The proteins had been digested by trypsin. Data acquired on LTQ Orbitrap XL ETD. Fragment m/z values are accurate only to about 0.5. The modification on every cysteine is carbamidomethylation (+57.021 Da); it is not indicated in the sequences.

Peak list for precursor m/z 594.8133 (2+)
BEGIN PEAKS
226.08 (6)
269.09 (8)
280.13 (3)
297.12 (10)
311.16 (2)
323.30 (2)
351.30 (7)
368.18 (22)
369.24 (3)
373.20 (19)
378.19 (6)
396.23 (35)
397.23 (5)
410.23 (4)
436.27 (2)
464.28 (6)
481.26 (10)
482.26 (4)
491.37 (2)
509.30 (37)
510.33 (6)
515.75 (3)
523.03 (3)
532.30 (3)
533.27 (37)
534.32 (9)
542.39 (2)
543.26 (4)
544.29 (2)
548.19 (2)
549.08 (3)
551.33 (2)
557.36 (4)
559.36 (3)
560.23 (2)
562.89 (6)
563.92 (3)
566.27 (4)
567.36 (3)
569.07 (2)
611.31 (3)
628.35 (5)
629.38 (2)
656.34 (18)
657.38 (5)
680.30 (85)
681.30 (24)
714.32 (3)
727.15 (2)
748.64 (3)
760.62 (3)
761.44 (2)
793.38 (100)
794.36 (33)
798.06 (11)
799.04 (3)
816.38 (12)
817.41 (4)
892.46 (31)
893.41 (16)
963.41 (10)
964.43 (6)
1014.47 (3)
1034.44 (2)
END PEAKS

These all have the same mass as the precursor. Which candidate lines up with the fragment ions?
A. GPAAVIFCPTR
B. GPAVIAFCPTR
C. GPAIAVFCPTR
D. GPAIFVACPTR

(A)
Matches among the b and y ions: 16 for A, 12 for B, 13 for C and 10 for D.

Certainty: 0.99
Annotated peaks: 373.20: y3; 533.27: y4; 680.30: y5; 793.38: y6; 892.46: y7; 963.41: y8; 1034.44: y9; 566.27: y10(2+); 226.08: b3; 297.12: b4; 396.23: b5; 509.30: b6; 656.34: b7; 816.38: b8; 1014.47: b10; 378.19: b5-H2O; 491.37: b6-H2O; 269.09: a4; 368.18: a5; 481.26: a6; 628.35: a7; 510.33: b6 M+1; 534.32: y4 M+1; 657.38: b7 M+1; 681.30: y5 M+1; 794.36: y6 M+1; 817.41: b8 M+1; 893.41: y7 M+1; 964.43: y8 M+1